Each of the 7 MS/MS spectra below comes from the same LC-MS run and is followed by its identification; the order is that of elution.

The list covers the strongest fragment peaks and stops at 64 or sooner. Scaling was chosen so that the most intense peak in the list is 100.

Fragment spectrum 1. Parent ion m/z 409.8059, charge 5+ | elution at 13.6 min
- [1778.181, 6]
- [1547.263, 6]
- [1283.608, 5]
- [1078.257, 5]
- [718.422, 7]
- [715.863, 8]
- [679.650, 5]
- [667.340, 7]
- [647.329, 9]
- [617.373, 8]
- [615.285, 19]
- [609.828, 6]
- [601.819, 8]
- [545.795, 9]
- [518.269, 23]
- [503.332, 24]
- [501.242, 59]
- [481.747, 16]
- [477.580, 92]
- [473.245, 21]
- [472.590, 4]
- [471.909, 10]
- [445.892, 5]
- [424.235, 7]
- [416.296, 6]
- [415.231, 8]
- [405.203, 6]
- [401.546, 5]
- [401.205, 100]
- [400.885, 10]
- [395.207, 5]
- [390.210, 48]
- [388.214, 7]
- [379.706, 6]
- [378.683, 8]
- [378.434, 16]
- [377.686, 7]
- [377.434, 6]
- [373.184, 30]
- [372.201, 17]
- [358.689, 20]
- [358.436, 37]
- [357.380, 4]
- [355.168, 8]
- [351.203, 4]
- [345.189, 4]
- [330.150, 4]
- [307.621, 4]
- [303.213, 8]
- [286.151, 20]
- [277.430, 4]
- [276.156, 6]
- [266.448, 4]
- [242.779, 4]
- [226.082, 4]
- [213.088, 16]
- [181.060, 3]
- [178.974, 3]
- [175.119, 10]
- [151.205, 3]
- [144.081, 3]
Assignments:
| m/z | ion |
|---|---|
| 175.119 | y(1) +R |
| 303.213 | y(2) +K |
| 416.296 | y(3) +I |
| 503.332 | y(4) +S |
| 617.373 | y(5) +N |
| 718.422 | y(6) +T |
| 424.235 | y(7)^2 +E |
| 481.747 | y(8)^2 +D |
| 545.795 | y(9)^2 +K |
| 609.828 | y(10)^2 +Q |
| 667.340 | y(11)^2 +D |
| 715.863 | y(12)^2 +P |
| 477.580 | y(12)^3 |
| 286.151 | b(2) +RE |
| 373.184 | b(3) +S |
| 501.242 | b(4) +Q |
| 615.285 | b(5) +N |
| 351.203 | y(6)-NH3^2 |
| 415.231 | y(7)-H2O^2 |
| 345.189 | a(3) |
| 473.245 | a(4) |
| 213.088 | int PD |
Peptide candidates:
1. RESQNPDQKDETNSIKR, 99%

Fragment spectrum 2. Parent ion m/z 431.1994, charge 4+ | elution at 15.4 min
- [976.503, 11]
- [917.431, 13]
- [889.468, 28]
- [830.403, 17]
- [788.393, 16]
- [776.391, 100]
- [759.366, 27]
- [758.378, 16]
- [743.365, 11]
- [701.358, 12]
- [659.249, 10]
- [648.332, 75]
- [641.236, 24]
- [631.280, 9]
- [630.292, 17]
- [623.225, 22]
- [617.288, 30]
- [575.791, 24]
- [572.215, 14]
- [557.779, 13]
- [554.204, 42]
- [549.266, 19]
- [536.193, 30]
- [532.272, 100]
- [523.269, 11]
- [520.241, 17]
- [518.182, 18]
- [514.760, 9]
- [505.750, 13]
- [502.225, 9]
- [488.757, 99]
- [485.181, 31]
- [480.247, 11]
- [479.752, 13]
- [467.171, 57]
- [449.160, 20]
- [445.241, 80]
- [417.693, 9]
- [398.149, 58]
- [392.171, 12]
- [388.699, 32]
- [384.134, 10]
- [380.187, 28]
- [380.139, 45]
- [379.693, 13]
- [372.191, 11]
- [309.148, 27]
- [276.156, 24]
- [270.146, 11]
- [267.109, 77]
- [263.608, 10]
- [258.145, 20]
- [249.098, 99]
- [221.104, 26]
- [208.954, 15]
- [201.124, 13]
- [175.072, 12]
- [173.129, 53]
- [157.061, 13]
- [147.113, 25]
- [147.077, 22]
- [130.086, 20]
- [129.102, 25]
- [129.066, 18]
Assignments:
| m/z | ion |
|---|---|
| 147.113 | y(1) +K |
| 276.156 | y(2) +E |
| 648.332 | y(5) +SRE |
| 776.391 | y(6) +Q |
| 388.699 | y(6)^2 |
| 889.468 | y(7) +L |
| 445.241 | y(7)^2 |
| 976.503 | y(8) +S |
| 488.757 | y(8)^2 |
| 532.272 | y(9)^2 +S |
| 575.791 | y(10)^2 +S |
| 267.109 | b(2) +EH |
| 398.149 | b(3) +M |
| 485.181 | b(4) +S |
| 572.215 | b(5) +S |
| 659.249 | b(6) +S |
| 129.102 | y(1)-H2O |
| 130.086 | y(1)-NH3 |
| 258.145 | y(2)-H2O |
| 758.378 | y(6)-H2O |
| 759.366 | y(6)-NH3 |
| 379.693 | y(6)-H2O^2 |
| 380.187 | y(6)-NH3^2 |
| 479.752 | y(8)-H2O^2 |
| 480.247 | y(8)-NH3^2 |
| 523.269 | y(9)-H2O^2 |
| 249.098 | b(2)-H2O |
| 380.139 | b(3)-H2O |
| 467.171 | b(4)-H2O |
| 554.204 | b(5)-H2O |
| 641.236 | b(6)-H2O |
| 147.077 | int SS-CO |
| 157.061 | int SS-H2O |
| 173.129 | int SL-CO |
| 175.072 | int SS |
| 201.124 | int SL |
| 502.225 | int SREE |
Peptide candidates:
1. EHMSSSSSLQSREEK, 99%

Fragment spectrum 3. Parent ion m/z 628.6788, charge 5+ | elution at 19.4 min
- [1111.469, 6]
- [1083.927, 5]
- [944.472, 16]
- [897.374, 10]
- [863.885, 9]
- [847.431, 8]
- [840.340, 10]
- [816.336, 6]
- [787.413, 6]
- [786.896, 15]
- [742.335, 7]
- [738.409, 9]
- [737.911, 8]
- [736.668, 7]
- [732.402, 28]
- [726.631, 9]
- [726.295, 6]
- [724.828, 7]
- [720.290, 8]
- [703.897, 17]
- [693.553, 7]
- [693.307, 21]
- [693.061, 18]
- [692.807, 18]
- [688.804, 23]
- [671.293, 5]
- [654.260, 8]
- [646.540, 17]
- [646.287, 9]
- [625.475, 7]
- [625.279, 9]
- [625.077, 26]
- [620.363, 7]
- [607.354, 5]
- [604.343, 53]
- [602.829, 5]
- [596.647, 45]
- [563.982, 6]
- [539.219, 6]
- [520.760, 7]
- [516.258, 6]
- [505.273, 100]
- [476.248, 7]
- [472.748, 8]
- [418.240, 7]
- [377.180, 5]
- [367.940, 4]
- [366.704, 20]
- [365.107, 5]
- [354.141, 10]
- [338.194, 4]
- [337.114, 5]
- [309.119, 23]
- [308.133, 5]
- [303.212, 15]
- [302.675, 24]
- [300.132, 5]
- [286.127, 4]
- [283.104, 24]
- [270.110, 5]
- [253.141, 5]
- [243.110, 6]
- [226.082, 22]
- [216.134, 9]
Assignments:
| m/z | ion |
|---|---|
| 303.212 | y(2) +RK |
| 418.240 | y(3) +D |
| 505.273 | y(4) +S |
| 253.141 | y(4)^2 |
| 604.343 | y(5) +V |
| 302.675 | y(5)^2 |
| 338.194 | y(6)^2 +A |
| 732.402 | y(7) +G |
| 366.704 | y(7)^2 |
| 847.431 | y(8) +D |
| 944.472 | y(9) +P |
| 472.748 | y(9)^2 |
| 516.258 | y(10)^2 +S |
| 742.335 | y(20)^3 |
| 243.110 | b(2) +QN |
| 300.132 | b(3) +G |
| 226.082 | b(2)-NH3 |
| 283.104 | b(3)-NH3 |
| 354.141 | b(4)-NH3 |
| 539.219 | b(6)-H2O |
| 654.260 | b(7)-H2O |
| 625.077 | precursor-NH3^5 |
| 270.110 | int PDG |
| 625.279 | precursor-NH3^5 iso1 |
| 625.475 | precursor-NH3^5 iso2 |
Peptide candidates:
1. QNGAGEDNQQENKPSHEDESPDGAVSDRK at M+1, 85%

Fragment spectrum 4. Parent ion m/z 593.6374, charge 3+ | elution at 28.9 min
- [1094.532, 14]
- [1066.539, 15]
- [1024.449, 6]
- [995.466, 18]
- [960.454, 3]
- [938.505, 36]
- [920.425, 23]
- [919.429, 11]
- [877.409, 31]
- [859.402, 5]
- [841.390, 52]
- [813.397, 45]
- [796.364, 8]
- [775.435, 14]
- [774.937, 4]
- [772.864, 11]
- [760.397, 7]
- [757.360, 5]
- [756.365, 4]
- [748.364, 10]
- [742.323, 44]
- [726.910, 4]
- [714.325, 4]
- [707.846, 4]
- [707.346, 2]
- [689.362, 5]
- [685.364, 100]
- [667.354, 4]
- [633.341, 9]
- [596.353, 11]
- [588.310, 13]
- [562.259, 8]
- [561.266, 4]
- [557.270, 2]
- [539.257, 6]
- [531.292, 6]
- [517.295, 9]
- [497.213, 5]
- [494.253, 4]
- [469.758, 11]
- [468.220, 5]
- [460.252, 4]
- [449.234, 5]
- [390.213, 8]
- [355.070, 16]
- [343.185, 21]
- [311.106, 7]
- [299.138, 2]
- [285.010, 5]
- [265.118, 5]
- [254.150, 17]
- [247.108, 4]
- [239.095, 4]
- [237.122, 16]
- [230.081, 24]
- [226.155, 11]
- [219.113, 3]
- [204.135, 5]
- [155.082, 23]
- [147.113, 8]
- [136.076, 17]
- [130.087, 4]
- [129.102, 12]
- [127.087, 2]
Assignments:
| m/z | ion |
|---|---|
| 147.113 | y(1) +K |
| 460.252 | y(6) |
| 531.292 | y(7) +A |
| 588.310 | y(8) +G |
| 685.364 | y(9) +P |
| 343.185 | y(9)^2 |
| 938.505 | y(12) +PGV |
| 469.758 | y(12)^2 |
| 742.323 | b(8) |
| 841.390 | b(9) +V |
| 995.466 | b(11) +PG |
| 1094.532 | b(12) +V |
| 129.102 | y(1)-H2O |
| 130.087 | y(1)-NH3 |
| 497.213 | b(4)-NH3 |
| 539.257 | b(12)-NH3^2 |
| 772.864 | b(19)-NH3^2 |
| 714.325 | a(8) |
| 813.397 | a(9) |
| 1066.539 | a(12) |
| 127.087 | int PG-CO |
| 155.082 | int PG |
| 254.150 | int GVP |
Peptide candidates:
1. NRENGGGGVPGVPGAGGGAAK, 90%

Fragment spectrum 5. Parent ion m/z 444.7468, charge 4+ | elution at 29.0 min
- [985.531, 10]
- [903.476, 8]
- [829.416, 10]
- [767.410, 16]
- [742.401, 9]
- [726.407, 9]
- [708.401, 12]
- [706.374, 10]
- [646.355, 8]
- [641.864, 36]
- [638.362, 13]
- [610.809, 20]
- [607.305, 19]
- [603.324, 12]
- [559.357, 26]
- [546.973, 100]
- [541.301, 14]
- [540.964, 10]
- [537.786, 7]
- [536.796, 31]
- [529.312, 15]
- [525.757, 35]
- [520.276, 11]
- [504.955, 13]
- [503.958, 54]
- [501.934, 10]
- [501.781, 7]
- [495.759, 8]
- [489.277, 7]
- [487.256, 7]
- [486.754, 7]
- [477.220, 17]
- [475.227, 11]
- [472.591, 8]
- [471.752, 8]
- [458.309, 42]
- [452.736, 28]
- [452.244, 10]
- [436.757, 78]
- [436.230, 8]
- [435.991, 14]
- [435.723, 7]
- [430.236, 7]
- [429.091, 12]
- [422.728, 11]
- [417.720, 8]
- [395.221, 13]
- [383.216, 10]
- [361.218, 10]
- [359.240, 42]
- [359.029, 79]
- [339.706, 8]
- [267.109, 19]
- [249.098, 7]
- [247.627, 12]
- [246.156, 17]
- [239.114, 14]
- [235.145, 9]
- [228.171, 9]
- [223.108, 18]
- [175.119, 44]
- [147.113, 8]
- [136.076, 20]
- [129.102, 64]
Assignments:
| m/z | ion |
|---|---|
| 175.119 | y(1) +R |
| 361.218 | y(3) +SV |
| 489.277 | y(4) +Q |
| 603.324 | y(5) +N |
| 436.757 | y(7)^2 +LR |
| 536.796 | y(9)^2 +AE |
| 641.864 | y(11)^2 +PL |
| 503.958 | y(13)^3 +AR |
| 546.973 | y(14)^3 +E |
| 267.109 | b(2) +HE |
| 247.627 | b(4)^2 +AR |
| 452.736 | b(8)^2 |
| 472.591 | b(12)^3 |
| 742.401 | y(6)-NH3 |
| 249.098 | b(2)-H2O |
| 477.220 | b(4)-NH3 |
| 239.114 | a(2) |
Peptide candidates:
1. HEARPLAELRNQSVR, 99%

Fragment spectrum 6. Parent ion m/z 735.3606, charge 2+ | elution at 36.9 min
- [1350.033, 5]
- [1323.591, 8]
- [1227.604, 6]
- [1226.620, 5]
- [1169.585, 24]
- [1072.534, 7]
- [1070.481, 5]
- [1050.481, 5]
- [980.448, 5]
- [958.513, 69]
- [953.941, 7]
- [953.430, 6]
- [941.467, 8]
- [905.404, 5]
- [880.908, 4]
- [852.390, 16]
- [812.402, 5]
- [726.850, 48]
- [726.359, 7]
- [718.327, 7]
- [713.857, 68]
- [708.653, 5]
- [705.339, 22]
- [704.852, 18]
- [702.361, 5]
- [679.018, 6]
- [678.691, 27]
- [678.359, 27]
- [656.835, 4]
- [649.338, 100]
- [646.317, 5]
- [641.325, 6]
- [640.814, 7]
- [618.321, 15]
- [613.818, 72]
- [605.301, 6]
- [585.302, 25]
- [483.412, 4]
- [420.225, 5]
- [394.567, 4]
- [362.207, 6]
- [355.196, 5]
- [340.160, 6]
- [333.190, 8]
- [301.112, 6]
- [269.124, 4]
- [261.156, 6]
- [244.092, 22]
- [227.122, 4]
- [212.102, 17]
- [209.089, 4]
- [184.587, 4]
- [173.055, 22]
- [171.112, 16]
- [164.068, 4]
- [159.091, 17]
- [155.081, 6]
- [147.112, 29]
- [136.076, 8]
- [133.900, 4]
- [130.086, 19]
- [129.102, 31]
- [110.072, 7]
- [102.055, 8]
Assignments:
| m/z | ion |
|---|---|
| 147.112 | y(1) +K |
| 333.190 | y(2) +W |
| 420.225 | y(3) +S |
| 618.321 | y(5) +PT |
| 958.513 | y(8) +PSR |
| 1072.534 | y(9) +N |
| 1169.585 | y(10) +P |
| 585.302 | y(10)^2 |
| 1226.620 | y(11) +G |
| 613.818 | y(11)^2 |
| 649.338 | y(12)^2 +A |
| 173.055 | b(1) +(+43.01)-E |
| 244.092 | b(2) +A |
| 301.112 | b(3) +G |
| 852.390 | b(8) |
| 1050.481 | b(10) +PT |
| 1323.591 | b(12) +SW |
| 129.102 | y(1)-H2O |
| 130.086 | y(1)-NH3 |
| 941.467 | y(8)-NH3 |
| 605.301 | y(11)-NH3^2 |
| 640.814 | y(12)-NH3^2 |
| 726.359 | precursor-H2O^2 |
| 726.850 | precursor-NH3^2 |
| 155.081 | int GP |
| 212.102 | int PN |
| 269.124 | int GPN |
| 340.160 | int AGPN |
| 102.055 | Imm-E |
| 159.091 | Imm-W |
Peptide candidates:
1. (+43.01)-EAGPNPSRPTSWK, 99%

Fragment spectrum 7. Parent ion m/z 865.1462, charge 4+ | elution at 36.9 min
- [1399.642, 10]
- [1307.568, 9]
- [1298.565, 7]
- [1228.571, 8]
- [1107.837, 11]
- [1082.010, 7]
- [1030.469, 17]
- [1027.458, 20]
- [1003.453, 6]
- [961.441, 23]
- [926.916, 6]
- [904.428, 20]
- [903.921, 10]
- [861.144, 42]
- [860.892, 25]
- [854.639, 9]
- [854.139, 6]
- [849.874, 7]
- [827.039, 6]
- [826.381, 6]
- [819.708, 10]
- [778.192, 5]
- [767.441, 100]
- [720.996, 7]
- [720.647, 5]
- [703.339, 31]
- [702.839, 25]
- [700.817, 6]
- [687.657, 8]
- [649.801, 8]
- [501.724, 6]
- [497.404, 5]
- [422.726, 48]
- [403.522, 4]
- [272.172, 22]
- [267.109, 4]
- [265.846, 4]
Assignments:
| m/z | ion |
|---|---|
| 422.726 | y(7)^2 |
| 702.839 | y(12)^2 |
| 903.921 | y(16)^2 |
| 961.441 | y(17)^2 +D |
| 1228.571 | y(23)^2 |
| 267.109 | b(2) +HE |
| 501.724 | b(9)^2 |
| 649.801 | b(13)^2 |
| 1399.642 | b(14) +T |
| 1027.458 | b(20)^2 |
| 1307.568 | b(25)^2 |
| 860.892 | precursor-NH3^4 |
| 703.339 | y(12)^2 iso1 |
| 861.144 | precursor-NH3^4 iso1 |
| 904.428 | y(16)^2 iso1 |
Peptide candidates:
1. HESYRGNASPGAATHDSLSDYGPQDSRPTPMR, 90%

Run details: Sample origin: Homo sapiens. Recorded for this sample: strain: U2OS; treatment: hydroxyurea; time: 24 h; extract: His10-SUMO-2 conjugate purification (denaturing). Digest: trypsin. These are HCD spectra.